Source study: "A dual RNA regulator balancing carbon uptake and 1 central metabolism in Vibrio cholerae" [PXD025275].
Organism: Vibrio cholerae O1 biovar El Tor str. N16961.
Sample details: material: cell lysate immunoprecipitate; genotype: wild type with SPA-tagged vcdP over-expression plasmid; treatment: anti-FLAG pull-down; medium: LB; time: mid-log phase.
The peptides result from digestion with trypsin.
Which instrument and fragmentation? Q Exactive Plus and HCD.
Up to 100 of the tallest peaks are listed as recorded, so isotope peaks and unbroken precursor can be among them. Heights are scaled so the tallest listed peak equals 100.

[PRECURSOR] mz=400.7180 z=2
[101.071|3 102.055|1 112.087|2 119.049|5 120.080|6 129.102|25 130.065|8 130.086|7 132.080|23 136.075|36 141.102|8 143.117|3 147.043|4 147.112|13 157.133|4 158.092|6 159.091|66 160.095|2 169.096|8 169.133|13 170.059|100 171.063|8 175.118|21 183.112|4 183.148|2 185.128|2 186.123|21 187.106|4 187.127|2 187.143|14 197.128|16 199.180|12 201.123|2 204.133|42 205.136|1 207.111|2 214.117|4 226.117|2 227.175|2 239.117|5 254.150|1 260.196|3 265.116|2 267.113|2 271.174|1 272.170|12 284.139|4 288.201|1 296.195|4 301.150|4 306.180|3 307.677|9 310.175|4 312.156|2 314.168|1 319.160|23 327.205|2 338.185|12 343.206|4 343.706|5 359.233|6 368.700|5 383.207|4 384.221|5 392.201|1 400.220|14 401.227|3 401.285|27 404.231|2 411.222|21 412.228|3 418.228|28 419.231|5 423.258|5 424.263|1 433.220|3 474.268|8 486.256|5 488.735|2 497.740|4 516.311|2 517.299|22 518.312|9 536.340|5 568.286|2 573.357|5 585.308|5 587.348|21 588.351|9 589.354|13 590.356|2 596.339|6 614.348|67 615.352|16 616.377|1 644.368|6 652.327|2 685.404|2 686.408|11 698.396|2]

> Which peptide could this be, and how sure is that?
WPVVDGK (0.99)

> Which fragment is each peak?
y1+ at 147.11 | y2+ at 204.13 | y3+ at 319.16 | y4+ at 418.23 | y5+ at 517.30 | y6+ at 614.35 | y6++ at 307.68 | b2+ at 284.14 | b3+ at 383.21 | y1-H2O+ at 129.10 | y1-NH3+ at 130.09 | y2-H2O+ at 186.12 | y2-NH3+ at 187.11 | y3-H2O+ at 301.15 | y4-H2O+ at 400.22 | y6-H2O+ at 596.34 | precursor-NH3++ at 392.20 | internal PVV at 296.20 | internal VVD at 314.17 | internal PVVD at 411.22 | immonium W at 159.09 | immonium W iso1 at 160.10 | y2-H2O+ iso1 at 187.13 | y2+ iso1 at 205.14 | y4-H2O+ iso1 at 401.23 | internal PVVD iso1 at 412.23 | y4+ iso1 at 419.23 | y6+ iso1 at 615.35